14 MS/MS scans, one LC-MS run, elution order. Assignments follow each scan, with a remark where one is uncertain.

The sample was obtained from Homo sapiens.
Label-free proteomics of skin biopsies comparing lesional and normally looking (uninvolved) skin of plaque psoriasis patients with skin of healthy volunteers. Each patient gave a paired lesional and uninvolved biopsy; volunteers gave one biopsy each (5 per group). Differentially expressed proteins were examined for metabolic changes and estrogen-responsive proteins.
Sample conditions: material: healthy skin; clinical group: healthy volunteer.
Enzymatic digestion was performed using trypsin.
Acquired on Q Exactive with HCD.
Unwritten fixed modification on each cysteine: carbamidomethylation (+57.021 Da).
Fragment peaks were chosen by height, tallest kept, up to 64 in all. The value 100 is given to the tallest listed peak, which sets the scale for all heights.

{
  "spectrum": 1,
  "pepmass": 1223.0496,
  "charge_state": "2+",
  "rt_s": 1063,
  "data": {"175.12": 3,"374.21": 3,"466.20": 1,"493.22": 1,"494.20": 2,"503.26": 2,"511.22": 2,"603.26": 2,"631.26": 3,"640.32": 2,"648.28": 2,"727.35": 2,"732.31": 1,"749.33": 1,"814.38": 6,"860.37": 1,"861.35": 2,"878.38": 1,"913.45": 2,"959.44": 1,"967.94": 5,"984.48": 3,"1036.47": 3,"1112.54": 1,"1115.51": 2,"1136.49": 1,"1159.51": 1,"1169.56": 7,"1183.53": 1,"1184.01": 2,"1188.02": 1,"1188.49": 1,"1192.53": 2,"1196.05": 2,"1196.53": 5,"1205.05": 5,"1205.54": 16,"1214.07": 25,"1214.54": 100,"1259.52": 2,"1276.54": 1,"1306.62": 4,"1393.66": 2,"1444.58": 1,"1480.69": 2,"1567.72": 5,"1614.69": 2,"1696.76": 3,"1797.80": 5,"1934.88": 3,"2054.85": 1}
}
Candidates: {"QSGTHHTESSSHGQAVSSHEQAR": "almost certain, 99%"}
Theoretical neutral mass: 2444.0813 Da; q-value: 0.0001; Protein: Filaggrin (FLG, P20930); Position in protein: 1328-1350; Measured neutral mass: 2444.085 Da
Annotation:
1214.54	precursor-NH3^2+
1169.56	y11
814.38	y7
1797.80	y17
1567.72	y15
967.94	y18^2+
1306.62	y12
374.21	y3
1934.88	y18
175.12	y1
984.48	y9
1036.47	y19^2+
631.26	b6-NH3
1696.76	y16
1393.66	y13
727.35	y6
861.35	b8-NH3
913.45	y8
640.32	y5
1115.51	y21^2+
1480.69	y14
494.20	b5-NH3
648.28	b6
1614.69	b16-NH3
503.26	y4
511.22	b5
732.31	b7-NH3
1444.58	b14-NH3
878.38	b8
493.22	b5-H2O
1112.54	y10
749.33	b7
466.20	int(HEQA)
860.37	b8-H2O
2054.85	b20-NH3

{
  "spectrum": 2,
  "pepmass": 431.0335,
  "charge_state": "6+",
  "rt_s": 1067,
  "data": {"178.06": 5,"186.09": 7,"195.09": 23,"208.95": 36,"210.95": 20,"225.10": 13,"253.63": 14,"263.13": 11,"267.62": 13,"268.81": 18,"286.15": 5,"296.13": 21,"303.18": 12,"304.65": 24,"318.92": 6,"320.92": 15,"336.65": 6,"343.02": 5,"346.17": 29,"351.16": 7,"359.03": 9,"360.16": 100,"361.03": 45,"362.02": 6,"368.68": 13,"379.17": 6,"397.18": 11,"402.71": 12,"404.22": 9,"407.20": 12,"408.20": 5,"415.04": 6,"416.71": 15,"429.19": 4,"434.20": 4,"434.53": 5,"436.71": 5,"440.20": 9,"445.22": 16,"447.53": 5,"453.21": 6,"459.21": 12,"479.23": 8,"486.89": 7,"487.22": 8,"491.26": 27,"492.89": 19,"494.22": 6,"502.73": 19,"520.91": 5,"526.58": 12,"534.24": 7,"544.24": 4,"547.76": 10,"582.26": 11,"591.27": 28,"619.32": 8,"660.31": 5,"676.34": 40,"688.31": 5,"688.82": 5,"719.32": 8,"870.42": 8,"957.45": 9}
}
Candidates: {"HGTTHGQIGDTTGHSHSGHGQSTQR": "almost certain, 99%"}
Theoretical neutral mass: 2580.1562 Da; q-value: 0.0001; Protein: Filaggrin-2 (FLG2, Q5D862); Position in protein: 1617-1641; Measured neutral mass: 2580.157 Da
Annotation:
360.16	b7^2+
676.34	y6
491.26	y4
195.09	b2
296.13	b3
502.73	b10^2+
492.89	y14^3+
445.22	b9^2+
416.71	b8^2+
225.10	int(HS)
267.62	b5^2+
303.18	y2
526.58	y15^3+
459.21	y13^3+
407.20	y7^2+
582.26	y11-H2O^2+
397.18	b4
547.76	y10^2+
957.45	y9
440.20	y12^3+
404.22	y3
619.32	y5
870.42	y8
479.23	y9^2+
719.32	b7
186.09	int(GQ)
351.16	b7-H2O^2+
534.24	b5
494.22	b10-NH3^2+
379.17	b4-H2O
436.71	b9-NH3^2+
408.20	b8-NH3^2+
688.82	y13^2+ M+1
688.31	y13^2+
286.15	y2-NH3
544.24	b11-H2O^2+

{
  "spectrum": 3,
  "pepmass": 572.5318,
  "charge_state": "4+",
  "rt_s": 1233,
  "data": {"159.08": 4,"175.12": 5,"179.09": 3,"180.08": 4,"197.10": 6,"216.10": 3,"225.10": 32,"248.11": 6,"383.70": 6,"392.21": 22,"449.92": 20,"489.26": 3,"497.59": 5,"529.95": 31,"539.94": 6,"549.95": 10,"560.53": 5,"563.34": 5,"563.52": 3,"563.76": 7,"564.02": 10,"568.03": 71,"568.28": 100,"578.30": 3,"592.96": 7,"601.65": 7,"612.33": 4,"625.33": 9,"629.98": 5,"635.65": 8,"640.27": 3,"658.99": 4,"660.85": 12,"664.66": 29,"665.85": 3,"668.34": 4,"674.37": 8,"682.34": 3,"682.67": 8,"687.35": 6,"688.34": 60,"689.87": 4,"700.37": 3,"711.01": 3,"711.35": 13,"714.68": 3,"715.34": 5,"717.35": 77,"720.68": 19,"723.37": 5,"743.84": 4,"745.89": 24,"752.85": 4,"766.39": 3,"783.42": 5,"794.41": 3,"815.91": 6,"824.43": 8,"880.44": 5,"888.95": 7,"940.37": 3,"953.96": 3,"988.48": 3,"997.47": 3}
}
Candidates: {"HSASQEGQDTIRGHPGPSRGGR": "highly likely, 90%"}
Theoretical neutral mass: 2286.0962 Da; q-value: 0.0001; Protein: Filaggrin (FLG, P20930); Position in protein: 2128-2149; Measured neutral mass: 2286.098 Da
Annotation:
568.28	precursor-NH3^4+
717.35	y21^3+
568.03	precursor-H2O^4+
688.34	y20^3+
225.10	b2
664.66	y19^3+
392.21	y8^2+
449.92	y13^3+
549.95	y16^3+
635.65	y18^3+
824.43	y16^2+
674.37	y13^2+
592.96	y17^3+
888.95	y17^2+
383.70	y8-NH3^2+
815.91	y16-NH3^2+
197.10	a2
783.42	y8
175.12	y1
880.44	y17-NH3^2+
723.37	y14-NH3^2+
752.85	b14^2+
743.84	b14-H2O^2+
159.08	int(SA)
489.26	y10^2+
940.37	b9
665.85	y13-NH3^2+
216.10	int(SQ)
640.27	b6
766.39	y8-NH3

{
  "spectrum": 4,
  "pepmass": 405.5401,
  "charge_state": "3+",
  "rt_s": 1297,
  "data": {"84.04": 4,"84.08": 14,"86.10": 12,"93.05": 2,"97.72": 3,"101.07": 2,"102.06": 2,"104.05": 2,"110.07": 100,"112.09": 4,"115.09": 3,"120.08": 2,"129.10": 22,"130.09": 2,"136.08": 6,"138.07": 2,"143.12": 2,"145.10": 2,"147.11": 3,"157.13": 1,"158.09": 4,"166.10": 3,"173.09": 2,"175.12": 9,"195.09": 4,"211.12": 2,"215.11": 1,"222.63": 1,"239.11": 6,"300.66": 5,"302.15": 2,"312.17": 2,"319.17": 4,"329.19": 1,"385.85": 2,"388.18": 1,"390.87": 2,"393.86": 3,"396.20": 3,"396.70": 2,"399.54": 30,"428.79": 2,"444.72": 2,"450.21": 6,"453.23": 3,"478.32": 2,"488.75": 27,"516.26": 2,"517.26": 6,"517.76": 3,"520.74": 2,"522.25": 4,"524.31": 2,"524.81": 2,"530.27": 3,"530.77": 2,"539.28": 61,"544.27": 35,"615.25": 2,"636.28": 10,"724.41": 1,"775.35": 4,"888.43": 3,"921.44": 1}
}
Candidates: {"HTALRGEMSGR": "almost certain, 99%"}
Theoretical neutral mass: 1213.5986 Da; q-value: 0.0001; Protein: Spectrin beta chain, non-erythrocytic 2 (SPTBN2, O15020); Position in protein: 683-693; Measured neutral mass: 1213.598 Da
Annotation:
110.07	imm H
539.28	y10^2+
399.54	precursor-H2O^3+
488.75	y9^2+
86.10	imm L/I
636.28	y6
175.12	y1
450.21	y4
239.11	b2
112.09	imm R-NH3
158.09	y1-NH3
319.17	y3
84.04	imm E-H2O
775.35	y7-NH3
530.27	y10-H2O^2+
888.43	y8-NH3
453.23	y8^2+
530.77	y10-NH3^2+
211.12	a2
102.06	imm E
173.09	int(TA)
145.10	int(TA-CO)
396.70	y7^2+
104.05	imm M
302.15	y3-NH3
520.74	b10^2+
444.72	y8-NH3^2+
215.11	y2-NH3

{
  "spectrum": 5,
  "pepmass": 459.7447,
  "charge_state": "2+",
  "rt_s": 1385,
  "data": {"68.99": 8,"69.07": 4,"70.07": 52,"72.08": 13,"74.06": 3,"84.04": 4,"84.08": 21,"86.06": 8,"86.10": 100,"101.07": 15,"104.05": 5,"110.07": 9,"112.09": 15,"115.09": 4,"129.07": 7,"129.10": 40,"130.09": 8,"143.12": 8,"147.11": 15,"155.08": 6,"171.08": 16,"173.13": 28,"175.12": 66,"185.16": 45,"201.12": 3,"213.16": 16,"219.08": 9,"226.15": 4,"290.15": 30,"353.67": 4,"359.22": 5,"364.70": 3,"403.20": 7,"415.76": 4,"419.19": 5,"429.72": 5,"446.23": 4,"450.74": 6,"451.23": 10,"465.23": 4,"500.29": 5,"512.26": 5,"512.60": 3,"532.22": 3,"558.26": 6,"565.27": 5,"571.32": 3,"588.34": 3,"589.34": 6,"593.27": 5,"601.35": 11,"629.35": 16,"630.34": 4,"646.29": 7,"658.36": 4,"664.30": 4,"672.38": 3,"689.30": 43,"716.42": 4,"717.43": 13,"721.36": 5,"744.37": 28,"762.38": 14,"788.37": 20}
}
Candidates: {"IVMREDR": "highly likely, 95%"}
Theoretical neutral mass: 917.4753 Da; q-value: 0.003; Protein: Coagulation factor XIII A chain (F13A1, P00488); Position in protein: 135-141; Measured neutral mass: 917.475 Da
Annotation:
86.10	imm L/I
175.12	y1
185.16	a2
689.30	y5-NH3
290.15	y2
744.37	b6
788.37	y6-NH3
213.16	b2
629.35	b5
112.09	imm R-NH3
72.08	imm V
601.35	a5
451.23	precursor-NH3^2+
403.20	y6^2+
450.74	precursor-H2O^2+
558.26	y4-NH3
419.19	y3
104.05	imm M
353.67	y5^2+
84.04	imm E-H2O
532.22	int(MRED)

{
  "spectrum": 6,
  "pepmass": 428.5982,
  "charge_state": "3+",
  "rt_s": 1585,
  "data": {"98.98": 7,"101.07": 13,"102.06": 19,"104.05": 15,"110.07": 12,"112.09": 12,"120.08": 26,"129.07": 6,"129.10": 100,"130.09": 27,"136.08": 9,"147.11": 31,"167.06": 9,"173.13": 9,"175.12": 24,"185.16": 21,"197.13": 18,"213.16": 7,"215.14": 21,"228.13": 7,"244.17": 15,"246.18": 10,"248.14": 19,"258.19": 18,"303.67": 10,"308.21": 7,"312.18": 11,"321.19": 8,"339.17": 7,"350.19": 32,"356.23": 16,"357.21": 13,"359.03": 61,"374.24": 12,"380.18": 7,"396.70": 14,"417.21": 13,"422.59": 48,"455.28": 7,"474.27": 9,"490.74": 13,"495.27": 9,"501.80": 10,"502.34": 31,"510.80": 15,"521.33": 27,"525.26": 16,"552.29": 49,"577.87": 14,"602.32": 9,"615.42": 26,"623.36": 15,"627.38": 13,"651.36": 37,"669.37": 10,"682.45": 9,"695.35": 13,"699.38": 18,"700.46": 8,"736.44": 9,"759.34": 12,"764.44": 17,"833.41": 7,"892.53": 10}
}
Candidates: {"ELNRGVIKQVK": "almost certain, 99%"}
Theoretical neutral mass: 1282.7721 Da; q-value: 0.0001; Protein: Heterochromatin protein 1-binding protein 3 (HP1BP3, Q5SSJ5); Position in protein: 210-220; Measured neutral mass: 1282.773 Da
Annotation:
129.10	y1-H2O
552.29	b5-H2O
422.59	precursor-H2O^3+
651.36	b6-H2O
147.11	y1
502.34	y4
521.33	y9^2+
130.09	y1-NH3
615.42	y5
215.14	a2
185.16	int(VI-CO)
102.06	a1
248.14	b4-H2O^2+
764.44	b7-H2O
356.23	y3-H2O
510.80	b9-H2O^2+
577.87	y10^2+
101.07	imm Q
357.21	y3-NH3
112.09	imm R-NH3
374.24	y3
246.18	y2
669.37	b6
892.53	b8-H2O
495.27	b4-H2O
213.16	int(VI)
308.21	y5^2+
228.13	int(LN)
339.17	b3-H2O

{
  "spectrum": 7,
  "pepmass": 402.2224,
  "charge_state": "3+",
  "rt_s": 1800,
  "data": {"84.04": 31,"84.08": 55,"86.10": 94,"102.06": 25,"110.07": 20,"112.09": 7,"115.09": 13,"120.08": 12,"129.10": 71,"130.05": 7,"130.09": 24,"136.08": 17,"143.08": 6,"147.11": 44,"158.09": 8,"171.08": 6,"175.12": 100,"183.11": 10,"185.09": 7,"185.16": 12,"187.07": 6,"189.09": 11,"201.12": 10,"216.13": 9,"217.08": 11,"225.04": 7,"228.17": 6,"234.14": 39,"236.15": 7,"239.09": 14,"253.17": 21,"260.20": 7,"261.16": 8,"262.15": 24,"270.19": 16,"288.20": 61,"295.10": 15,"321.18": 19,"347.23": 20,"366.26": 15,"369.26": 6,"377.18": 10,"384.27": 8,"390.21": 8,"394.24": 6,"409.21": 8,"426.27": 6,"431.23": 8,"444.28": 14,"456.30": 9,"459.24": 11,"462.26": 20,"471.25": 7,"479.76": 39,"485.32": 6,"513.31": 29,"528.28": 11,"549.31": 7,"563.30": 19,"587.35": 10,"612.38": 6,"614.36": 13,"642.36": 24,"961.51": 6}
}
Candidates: {"LRVSGETDLSK": "almost certain, 99%"}
Theoretical neutral mass: 1203.6459 Da; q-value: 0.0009; Protein: Inositol monophosphatase 2 (IMPA2, O14732); Position in protein: 157-167; Measured neutral mass: 1203.645 Da
Annotation:
86.10	imm L/I
129.10	y1-H2O
84.08	imm K-NH3
147.11	y1
234.14	y2
84.04	imm E-H2O
513.31	b5
102.06	imm E
642.36	b6
130.09	y1-NH3
253.17	b2-NH3
347.23	y3
462.26	y4
563.30	y5
270.19	b2
614.36	a6
216.13	y2-H2O
456.30	b4
112.09	imm R-NH3
369.26	b3

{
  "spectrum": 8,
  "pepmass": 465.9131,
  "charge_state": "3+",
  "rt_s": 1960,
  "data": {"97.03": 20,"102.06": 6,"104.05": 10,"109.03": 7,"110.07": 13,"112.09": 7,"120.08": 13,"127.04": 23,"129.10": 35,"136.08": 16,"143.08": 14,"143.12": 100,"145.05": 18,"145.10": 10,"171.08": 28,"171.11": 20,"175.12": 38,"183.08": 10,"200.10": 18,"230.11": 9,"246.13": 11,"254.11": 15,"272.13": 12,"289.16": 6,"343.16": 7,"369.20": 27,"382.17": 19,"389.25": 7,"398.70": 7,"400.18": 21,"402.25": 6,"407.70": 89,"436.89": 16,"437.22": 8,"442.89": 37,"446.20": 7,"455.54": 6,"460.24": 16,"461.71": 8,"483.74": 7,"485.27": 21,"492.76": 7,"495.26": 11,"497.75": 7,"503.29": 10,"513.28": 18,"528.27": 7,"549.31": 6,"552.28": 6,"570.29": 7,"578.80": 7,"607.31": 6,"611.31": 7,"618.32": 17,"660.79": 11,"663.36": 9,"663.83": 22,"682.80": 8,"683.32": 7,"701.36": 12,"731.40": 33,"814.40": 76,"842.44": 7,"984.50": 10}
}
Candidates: {"RRQYENFINR": "highly likely, 90%"}
Theoretical neutral mass: 1394.7167 Da; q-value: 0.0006; Protein: Periplakin (PPL, O60437); Position in protein: 252-261; Measured neutral mass: 1394.717 Da
Annotation:
175.12	y1
136.08	imm Y
460.24	precursor-NH3^3+
120.08	imm F
663.36	y5
611.31	b9^2+
497.75	b7^2+
112.09	imm R-NH3
102.06	imm E
549.31	y4
402.25	y3
289.16	y2
Looks chimeric with: AQIDNLTR/2 at m/z 465.75, with b2 200.10, y3 389.25, y4 503.29, y5 618.32, y6 731.40

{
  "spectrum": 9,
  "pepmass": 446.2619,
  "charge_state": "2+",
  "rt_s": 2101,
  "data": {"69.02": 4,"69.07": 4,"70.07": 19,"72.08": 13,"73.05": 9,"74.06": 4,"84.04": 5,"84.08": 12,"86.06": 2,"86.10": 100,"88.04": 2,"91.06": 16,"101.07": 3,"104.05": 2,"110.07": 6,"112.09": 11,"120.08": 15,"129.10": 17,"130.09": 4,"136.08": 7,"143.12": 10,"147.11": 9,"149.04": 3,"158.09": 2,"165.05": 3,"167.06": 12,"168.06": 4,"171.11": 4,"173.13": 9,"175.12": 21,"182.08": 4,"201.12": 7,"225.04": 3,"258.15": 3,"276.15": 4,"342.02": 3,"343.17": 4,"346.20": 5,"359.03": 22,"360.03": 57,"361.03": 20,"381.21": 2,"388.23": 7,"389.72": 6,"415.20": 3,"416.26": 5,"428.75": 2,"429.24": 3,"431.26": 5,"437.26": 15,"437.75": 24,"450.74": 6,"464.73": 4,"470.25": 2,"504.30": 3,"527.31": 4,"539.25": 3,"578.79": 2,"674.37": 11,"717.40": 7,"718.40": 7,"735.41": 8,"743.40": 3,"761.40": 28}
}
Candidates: {"ISFRVNR": "more likely than not, 80%"}
Measured neutral mass: 890.509 Da
Annotation:
86.10	imm L/I
761.40	y6-NH3
437.75	precursor-NH3^2+
175.12	y1
437.26	precursor-H2O^2+
120.08	imm F
72.08	imm V
674.37	y5-NH3
112.09	imm R-NH3
173.13	a2
388.23	y3
717.40	b6
201.12	b2
389.72	y6^2+
346.20	y5^2+
527.31	y4-NH3
504.30	b4
158.09	y1-NH3
381.21	y6-NH3^2+

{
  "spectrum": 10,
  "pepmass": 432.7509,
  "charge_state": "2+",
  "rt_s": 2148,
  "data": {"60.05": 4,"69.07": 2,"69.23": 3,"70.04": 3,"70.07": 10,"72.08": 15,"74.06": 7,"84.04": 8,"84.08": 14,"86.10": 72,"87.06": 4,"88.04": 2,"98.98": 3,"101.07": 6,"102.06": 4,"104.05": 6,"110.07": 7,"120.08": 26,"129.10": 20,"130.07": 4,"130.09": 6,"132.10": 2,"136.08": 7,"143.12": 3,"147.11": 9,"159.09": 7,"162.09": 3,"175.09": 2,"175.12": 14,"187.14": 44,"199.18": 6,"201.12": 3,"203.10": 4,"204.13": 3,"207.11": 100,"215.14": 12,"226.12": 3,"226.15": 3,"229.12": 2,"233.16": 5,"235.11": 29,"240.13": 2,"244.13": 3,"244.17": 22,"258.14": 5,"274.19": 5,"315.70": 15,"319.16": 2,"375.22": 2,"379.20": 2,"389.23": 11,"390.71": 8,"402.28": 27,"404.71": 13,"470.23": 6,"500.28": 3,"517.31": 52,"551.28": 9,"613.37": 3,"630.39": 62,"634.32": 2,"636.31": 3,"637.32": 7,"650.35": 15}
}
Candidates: {"SFLRVDK": "highly likely, 95%"}
Theoretical neutral mass: 863.4865 Da; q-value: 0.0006; Protein: CMP-N-acetylneuraminate-beta-galactosamide-alpha-2,3-sialyltransferase 2 (ST3GAL2, Q16842); Position in protein: 245-251; Measured neutral mass: 863.487 Da
Annotation:
207.11	a2
86.10	imm L/I
630.39	y5
517.31	y4
235.11	b2
120.08	imm F
129.10	y1-H2O
72.08	imm V
315.70	y5^2+
84.08	imm K-NH3
389.23	y6^2+
147.11	y1
130.09	y1-NH3
60.05	a1
613.37	y5-NH3
244.13	y2-H2O
500.28	y4-NH3
88.04	imm D

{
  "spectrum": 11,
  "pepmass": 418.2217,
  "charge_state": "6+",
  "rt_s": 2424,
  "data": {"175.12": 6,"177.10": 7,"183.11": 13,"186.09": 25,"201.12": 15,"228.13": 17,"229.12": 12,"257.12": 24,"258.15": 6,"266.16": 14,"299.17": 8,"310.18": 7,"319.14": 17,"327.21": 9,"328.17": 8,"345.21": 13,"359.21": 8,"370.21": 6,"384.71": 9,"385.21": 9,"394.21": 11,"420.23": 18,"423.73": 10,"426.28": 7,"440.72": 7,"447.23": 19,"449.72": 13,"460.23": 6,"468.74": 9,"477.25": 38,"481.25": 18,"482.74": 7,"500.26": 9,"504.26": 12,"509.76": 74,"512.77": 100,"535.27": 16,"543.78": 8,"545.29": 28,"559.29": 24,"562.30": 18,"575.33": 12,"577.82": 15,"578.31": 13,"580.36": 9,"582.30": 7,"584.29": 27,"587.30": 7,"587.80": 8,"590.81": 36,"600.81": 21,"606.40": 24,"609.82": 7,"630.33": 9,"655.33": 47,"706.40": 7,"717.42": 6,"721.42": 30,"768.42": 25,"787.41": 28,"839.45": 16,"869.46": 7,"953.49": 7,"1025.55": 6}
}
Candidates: {"AVRVPGHEDGVTISGLEPDHKYK": "almost certain, 99%"}
Theoretical neutral mass: 2503.2819 Da; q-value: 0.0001; Protein: Tenascin-X (TNXB, P22105); Measured neutral mass: 2503.287 Da
Annotation:
509.76	b10^2+
787.41	y6
559.29	b11^2+
600.81	b12-H2O^2+
481.25	b9^2+
535.27	y9-NH3^2+
449.72	y7-H2O^2+
575.33	y4
394.21	y6^2+
423.73	b8^2+
327.21	b3
580.36	b6
543.78	y9^2+
359.21	b7^2+
587.80	y10^2+ M+1
310.18	y2
609.82	b12^2+
587.30	y10^2+
426.28	b4
717.42	b7

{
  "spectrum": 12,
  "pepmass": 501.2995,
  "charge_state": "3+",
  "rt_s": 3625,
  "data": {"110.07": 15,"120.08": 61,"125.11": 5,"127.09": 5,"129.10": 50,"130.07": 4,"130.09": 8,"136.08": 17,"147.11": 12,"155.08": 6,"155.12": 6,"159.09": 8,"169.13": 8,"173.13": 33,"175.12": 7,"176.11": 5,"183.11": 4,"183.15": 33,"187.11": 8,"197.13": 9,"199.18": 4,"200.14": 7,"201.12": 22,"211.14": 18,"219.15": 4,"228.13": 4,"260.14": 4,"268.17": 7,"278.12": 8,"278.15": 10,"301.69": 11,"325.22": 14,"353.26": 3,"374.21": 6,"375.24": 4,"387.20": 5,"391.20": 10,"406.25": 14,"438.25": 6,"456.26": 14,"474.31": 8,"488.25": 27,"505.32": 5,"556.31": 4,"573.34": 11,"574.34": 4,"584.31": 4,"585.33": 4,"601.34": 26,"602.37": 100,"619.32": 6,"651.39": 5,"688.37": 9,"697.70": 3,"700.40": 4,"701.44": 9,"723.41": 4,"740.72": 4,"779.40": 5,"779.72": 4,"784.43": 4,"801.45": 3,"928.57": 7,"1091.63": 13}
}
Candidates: {"LSPIYNLVPVKMK": "almost certain, 99%"}
Theoretical neutral mass: 1500.8738 Da; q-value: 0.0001; Protein: Complement component C9 (C9, P02748); Position in protein: 473-485; Measured neutral mass: 1500.877 Da
Annotation:
602.37	y5
129.10	y1-H2O
173.13	a2
183.15	int(PI-CO)
488.25	int(PIYN)
601.34	int(PIYNL)
201.12	b2
211.14	int(PI)
136.08	imm Y
406.25	y3
456.26	int(PVKM)
325.22	int(PVK)
1091.63	y9
147.11	y1
301.69	y5^2+
391.20	int(IYN)
278.15	y2
197.13	int(VP)
701.44	y6
688.37	b6
169.13	int(VP-CO)
130.09	y1-NH3
278.12	int(YN)
928.57	y8
200.14	int(NL-CO)
374.21	int(PIY)
651.39	y11^2+
505.32	y4
228.13	int(NL)
260.14	y2-H2O
700.40	int(PIYNLV)
556.31	b5-H2O
183.11	b2-H2O
784.43	b7-NH3
801.45	b7

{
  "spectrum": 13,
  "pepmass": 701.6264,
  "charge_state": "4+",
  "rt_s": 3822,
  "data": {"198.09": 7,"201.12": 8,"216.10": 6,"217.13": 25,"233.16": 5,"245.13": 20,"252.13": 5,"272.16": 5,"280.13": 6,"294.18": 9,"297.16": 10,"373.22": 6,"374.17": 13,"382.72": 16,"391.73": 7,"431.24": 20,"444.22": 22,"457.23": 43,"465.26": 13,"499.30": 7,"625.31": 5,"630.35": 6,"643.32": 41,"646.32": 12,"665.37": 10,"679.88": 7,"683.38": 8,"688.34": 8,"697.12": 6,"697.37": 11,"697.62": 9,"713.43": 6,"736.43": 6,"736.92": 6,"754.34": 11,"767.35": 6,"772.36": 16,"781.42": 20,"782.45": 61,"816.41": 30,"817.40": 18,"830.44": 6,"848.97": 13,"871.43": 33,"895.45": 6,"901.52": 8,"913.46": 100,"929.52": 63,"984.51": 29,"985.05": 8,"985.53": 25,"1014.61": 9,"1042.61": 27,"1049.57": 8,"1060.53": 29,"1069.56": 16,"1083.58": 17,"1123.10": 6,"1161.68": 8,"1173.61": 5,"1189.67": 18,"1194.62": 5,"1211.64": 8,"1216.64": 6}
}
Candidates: {"QSVFPFESGKPFKIQVLVEPDHFK": "almost certain, 99%"}
Theoretical neutral mass: 2802.4745 Da; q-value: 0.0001; Protein: Galectin-3 (LGALS3, P17931); Position in protein: 187-210; Measured neutral mass: 2802.476 Da
Annotation:
643.32	y5
871.43	y7
984.51	y8
444.22	b4-H2O
781.42	y20^3+
431.24	y3
1083.58	y9
772.36	y6
848.97	y14^2+
374.17	int(PFE)
646.32	int(PFESGK)
697.37	precursor-NH3^4+
297.16	b3-H2O
294.18	y2
697.62	precursor-NH3^4+ M+1
688.34	b6-H2O
1211.64	y10
985.05	y17^2+
1049.57	y18^2+
198.09	b2-H2O
697.12	precursor-H2O^4+
830.44	y21^3+
216.10	b2
1123.10	y19^2+
373.22	int(KPF)
713.43	int(PFKIQV)
1194.62	y10-NH3
625.31	y5-H2O
Looks chimeric with: RTVAAPSVFIFPPSDEQLK/3 at m/z 701.38, with b5 499.30, b7 683.38, b8 782.45, y7 816.41, y8 913.46, b9 929.52, b10 1042.61, y9 1060.53, y10 1173.61, b11 1189.67

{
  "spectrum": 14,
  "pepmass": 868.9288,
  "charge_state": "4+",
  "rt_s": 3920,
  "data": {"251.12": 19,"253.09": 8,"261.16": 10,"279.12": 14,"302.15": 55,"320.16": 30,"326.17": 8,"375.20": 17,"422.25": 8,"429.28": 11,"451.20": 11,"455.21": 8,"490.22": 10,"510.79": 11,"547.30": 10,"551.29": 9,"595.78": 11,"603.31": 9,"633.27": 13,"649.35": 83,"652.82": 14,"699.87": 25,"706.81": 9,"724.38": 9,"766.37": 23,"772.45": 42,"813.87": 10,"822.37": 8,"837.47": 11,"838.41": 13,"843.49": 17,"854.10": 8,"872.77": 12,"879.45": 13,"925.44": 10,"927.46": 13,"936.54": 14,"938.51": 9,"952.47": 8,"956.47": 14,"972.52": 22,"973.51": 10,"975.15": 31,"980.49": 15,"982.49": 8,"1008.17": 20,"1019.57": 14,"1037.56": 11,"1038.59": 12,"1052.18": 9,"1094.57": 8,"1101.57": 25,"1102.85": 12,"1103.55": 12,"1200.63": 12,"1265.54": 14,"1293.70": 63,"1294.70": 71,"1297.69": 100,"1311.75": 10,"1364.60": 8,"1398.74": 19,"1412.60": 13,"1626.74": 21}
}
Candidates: {"ATFMVGSYGPRPEEYEFLTPVEEAPKGMLAR": "highly likely, 90%"}
Theoretical neutral mass: 3471.6843 Da; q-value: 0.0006; Protein: Rho GDP-dissociation inhibitor 2 (ARHGDIB, P52566); Position in protein: 139-169; Measured neutral mass: 3471.686 Da
Annotation:
1297.69	y12
649.35	y12^2+
302.15	b3-H2O
772.45	y7
975.15	y26^3+
320.16	b3
1101.57	y10
699.87	y13^2+
972.52	y9
1008.17	y27^3+
1398.74	y13
251.12	int(FM-CO)
843.49	y8
279.12	int(FM)
872.77	y23^3+
1200.63	y11
451.20	b4
261.16	int(FL)
547.30	y5
551.29	y10^2+
455.21	int(PVEE)
326.17	int(PVE)
422.25	y8^2+